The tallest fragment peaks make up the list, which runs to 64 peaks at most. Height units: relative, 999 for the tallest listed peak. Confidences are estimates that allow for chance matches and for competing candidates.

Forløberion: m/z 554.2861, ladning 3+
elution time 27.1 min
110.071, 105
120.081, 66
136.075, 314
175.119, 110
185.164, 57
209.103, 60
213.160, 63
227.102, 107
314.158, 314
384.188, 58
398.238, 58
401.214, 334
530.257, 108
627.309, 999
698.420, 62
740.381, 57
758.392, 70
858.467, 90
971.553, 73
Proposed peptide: LVETLDSYIPEPER [0.99]
Modified residues: none
Formula: C74H117N17O26
Calculated monoisotopic mass: 1659.8356 Da
Matched intensity: 82%
Bond coverage: 6 of 13
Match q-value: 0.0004
Residues the ladder does not order: L1-V2, E3-S7, Y8-I9, P12-E13
Peaks accounted for: y5 at 627.309 | y3 at 401.214 | immonium Y at 136.075 | y5²⁺ at 314.158 | y1 at 175.119 | y4 at 530.257 | int(PE) at 227.102 | b7 at 758.392 | b2 at 213.160 | y3-NH3 at 384.188 | a2 at 185.164

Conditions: The peptides come from proteins digested with trypsin. Spectra from Orbitrap Astral.